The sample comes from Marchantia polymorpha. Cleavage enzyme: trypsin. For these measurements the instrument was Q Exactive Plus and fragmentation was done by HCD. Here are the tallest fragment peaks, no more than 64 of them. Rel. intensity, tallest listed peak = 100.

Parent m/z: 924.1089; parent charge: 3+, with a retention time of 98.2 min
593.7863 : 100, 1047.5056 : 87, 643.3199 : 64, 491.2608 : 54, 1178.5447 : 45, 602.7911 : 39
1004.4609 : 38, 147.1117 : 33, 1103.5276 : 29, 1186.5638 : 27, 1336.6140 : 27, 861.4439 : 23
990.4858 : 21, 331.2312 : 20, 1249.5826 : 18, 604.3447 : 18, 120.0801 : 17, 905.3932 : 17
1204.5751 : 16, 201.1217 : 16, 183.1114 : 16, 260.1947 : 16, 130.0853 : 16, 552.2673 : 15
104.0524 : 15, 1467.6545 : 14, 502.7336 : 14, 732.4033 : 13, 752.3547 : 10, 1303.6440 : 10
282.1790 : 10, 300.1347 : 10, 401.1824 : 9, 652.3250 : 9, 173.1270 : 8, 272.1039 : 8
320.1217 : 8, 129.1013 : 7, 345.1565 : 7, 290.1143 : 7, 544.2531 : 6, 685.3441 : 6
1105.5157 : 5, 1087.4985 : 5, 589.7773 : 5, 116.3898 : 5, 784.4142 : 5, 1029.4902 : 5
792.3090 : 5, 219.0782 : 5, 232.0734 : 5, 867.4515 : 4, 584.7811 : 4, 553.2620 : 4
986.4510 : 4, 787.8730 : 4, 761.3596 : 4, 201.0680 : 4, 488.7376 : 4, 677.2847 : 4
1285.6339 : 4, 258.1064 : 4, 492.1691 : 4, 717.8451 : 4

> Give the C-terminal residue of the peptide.
K (lysine).

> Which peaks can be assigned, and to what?
147.11 -> y1+ +K | 260.19 -> y2+ +L | 331.23 -> y3+ +A | 491.26 -> y4+ +C(cam) | 604.34 -> y5+ +I | 732.40 -> y6+ +Q | 861.44 -> y7+ +E | 990.49 -> y8+ +E | 1047.51 -> y9+ +G | 1178.54 -> y10+ +M | 589.78 -> y10++ | 1249.58 -> y11+ +A | 1336.61 -> y12+ +S | 1467.65 -> y13+ +M | 320.12 -> b3+ +DGF | 492.17 -> b5+ +GD | 677.28 -> b7+ +GK | 792.31 -> b8+ +D | 905.39 -> b9+ +L | 1004.46 -> b10+ +V | 502.73 -> b10++ | 1103.53 -> b11+ +V | 552.27 -> b11++ | 1204.58 -> b12+ +T | 602.79 -> b12++ | 1303.64 -> b13+ +V | 652.33 -> b13++ | 717.85 -> b14++ +M | 761.36 -> b15++ +S | 129.10 -> y1-H2O+ | 130.09 -> y1-NH3+ | 1029.49 -> y9-H2O+ | 986.45 -> b10-H2O+ | 1186.56 -> b12-H2O+ | 593.79 -> b12-H2O++ | 1285.63 -> b13-H2O+ | 643.32 -> b13-H2O++ | 752.35 -> b15-H2O++ | 787.87 -> b16-H2O++ | 173.13 -> int VT-CO | 183.11 -> int VT-H2O | 201.07 -> int MS-H2O | 201.12 -> int VT | 219.08 -> int MS | 232.07 -> int C(cam)A | 258.11 -> int EQ | 272.10 -> int MSA-H2O | 290.11 -> int MSA | 345.16 -> int IC(cam)A | 104.05 -> immonium M | 120.08 -> immonium F

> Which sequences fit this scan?
DGFGDGKDLVVTVMSAMGEEQIC(cam)ALK (confident)

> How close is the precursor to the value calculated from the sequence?
Referenced to the computed m/z of 924.1081, the error is +0.9 ppm.

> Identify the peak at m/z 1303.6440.
m/z 1303.6440 is labelled b13+, which refers to the first 13 residues (DGFGDGKDLVVTV), charge 1+.